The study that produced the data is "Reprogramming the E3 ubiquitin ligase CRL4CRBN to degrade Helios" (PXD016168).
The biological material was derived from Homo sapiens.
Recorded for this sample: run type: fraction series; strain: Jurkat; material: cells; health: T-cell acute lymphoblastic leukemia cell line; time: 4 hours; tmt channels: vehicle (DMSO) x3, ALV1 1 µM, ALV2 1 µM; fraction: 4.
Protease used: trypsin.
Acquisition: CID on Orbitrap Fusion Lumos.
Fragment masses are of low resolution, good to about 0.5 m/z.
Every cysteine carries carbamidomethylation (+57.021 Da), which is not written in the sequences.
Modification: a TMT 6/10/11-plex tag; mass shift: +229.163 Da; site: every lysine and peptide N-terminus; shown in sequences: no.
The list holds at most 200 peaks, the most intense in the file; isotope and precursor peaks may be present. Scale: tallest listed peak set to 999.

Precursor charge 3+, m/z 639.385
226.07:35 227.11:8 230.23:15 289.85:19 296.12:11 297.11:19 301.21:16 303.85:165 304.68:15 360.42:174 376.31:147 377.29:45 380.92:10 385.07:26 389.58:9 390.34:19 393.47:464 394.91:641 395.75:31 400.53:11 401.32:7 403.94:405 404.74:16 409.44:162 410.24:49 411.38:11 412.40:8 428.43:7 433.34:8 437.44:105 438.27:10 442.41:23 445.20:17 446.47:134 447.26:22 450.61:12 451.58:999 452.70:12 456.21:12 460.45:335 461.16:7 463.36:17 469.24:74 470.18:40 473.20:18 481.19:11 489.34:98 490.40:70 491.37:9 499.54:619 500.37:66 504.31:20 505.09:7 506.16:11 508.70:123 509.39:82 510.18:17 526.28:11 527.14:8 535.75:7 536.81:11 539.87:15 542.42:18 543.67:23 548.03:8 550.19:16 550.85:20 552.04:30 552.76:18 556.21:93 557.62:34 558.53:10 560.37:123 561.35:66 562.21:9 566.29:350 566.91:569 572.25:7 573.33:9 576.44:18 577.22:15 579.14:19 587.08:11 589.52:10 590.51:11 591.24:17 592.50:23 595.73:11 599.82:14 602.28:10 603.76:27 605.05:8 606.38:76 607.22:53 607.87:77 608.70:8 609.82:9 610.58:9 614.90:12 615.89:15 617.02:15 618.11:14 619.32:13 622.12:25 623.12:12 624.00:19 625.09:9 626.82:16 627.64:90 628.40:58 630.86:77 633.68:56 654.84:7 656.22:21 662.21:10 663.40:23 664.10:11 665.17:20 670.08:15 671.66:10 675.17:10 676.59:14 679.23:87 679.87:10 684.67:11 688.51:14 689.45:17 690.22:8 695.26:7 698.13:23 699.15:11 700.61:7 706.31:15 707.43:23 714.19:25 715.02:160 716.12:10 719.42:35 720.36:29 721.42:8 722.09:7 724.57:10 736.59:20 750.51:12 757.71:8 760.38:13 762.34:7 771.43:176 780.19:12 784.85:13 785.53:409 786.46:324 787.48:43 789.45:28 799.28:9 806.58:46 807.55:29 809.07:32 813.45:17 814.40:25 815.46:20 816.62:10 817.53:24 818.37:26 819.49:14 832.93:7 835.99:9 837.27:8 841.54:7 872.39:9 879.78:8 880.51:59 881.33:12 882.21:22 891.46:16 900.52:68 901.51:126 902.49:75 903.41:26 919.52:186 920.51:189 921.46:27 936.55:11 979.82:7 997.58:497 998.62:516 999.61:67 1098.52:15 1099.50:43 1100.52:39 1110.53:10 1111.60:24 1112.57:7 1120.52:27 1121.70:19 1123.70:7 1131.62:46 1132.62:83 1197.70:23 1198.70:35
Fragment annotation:
303.85  b4++
360.42  b5++
376.31  y1
377.29  y1 13C
393.47  y5++
403.94  b6++
460.45  b7++
469.24  b3
489.34  y2
499.54  y7++
508.70  b8++
556.21  y8++
560.37  y3
566.29  b9++
606.38  b4
679.23  b11++
719.42  b5
771.43  b13++
785.53  y5
806.58  b6
807.55  b6 13C
900.52  y6
901.51  b7-H2O
902.49  b7-H2O 13C
919.52  b7
997.58  y7
998.62  b8-H2O
999.61  b8-H2O 13C
1131.62  b9
1197.70  y9
Peptide call: APAHLSLPDPQALK - 99%
Theoretical neutral mass: 1915.1297 Da | Cleavages seen: 10 of 13 | Neutral mass: 1915.133 Da | Residues the ladder does not order: A1-A3, P10-Q11